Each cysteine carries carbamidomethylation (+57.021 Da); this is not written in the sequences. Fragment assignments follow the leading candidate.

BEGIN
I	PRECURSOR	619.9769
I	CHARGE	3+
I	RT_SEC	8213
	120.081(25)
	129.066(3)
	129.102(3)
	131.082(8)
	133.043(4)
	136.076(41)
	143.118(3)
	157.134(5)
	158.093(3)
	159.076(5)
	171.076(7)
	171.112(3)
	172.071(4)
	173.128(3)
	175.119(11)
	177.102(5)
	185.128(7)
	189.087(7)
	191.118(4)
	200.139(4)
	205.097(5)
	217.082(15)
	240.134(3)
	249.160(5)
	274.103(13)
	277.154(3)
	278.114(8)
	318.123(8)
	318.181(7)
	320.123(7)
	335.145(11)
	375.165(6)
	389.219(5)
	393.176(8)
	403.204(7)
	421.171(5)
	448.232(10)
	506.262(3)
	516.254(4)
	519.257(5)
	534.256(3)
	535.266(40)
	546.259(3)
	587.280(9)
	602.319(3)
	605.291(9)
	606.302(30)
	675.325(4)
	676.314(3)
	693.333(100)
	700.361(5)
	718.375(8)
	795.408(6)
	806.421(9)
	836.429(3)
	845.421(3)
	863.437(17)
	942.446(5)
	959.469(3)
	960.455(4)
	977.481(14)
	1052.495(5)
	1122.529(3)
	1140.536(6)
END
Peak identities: 120.08 imm. F | 131.08 internal SA-28 | 133.04 imm. C(cam) | 136.08 imm. Y | 143.12 internal GL-28 | 157.13 internal LA-28 | 158.09 y1-17 | 159.08 internal SA | 171.11 internal GL | 172.07 internal NG | 175.12 y1 | 177.10 internal GF-28 | 185.13 internal LA | 189.09 a2 | 205.10 internal GF | 217.08 b2 | 249.16 internal LY-28 | 274.10 b3 | 277.15 internal LY | 278.11 internal YN | 318.12 y2-17 | 318.18 internal GFL | 320.12 internal DGF | 335.15 y2 | 389.22 internal GFLA | 393.18 a4 | 421.17 b4 | 448.23 y3 | 506.26 a5 | 534.26 b5 | 535.27 y4 | 587.28 b6-18 | 605.29 b6 | 606.30 y5 | 675.33 y6-18 | 676.31 y6-17 | 693.33 y6 | 700.36 b7-18 | 718.38 b7 | 806.42 y7 | 845.42 y8-18 | 863.44 y8 | 959.47 y9-18 | 960.46 y9-17 | 977.48 y9 | 1052.50 b10 | 1122.53 y10-18 | 1140.54 y10
Ranking:
#1 TDGFLALYNGLSASLCR, 99%
Modifications: only the fixed ones
Monoisotopic mass: 1856.9091 Da
Error: -0.1 ppm
Share of listed intensity explained: 88%
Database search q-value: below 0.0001
Protein's organism: Mus musculus

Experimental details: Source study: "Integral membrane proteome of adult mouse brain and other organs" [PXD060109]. The sample was prepared from Mus musculus. Experimental condition: genotype: wild type; material: intestine; extract: integral membrane fraction (carbonate-extracted); time: adult. Enzyme: trypsin.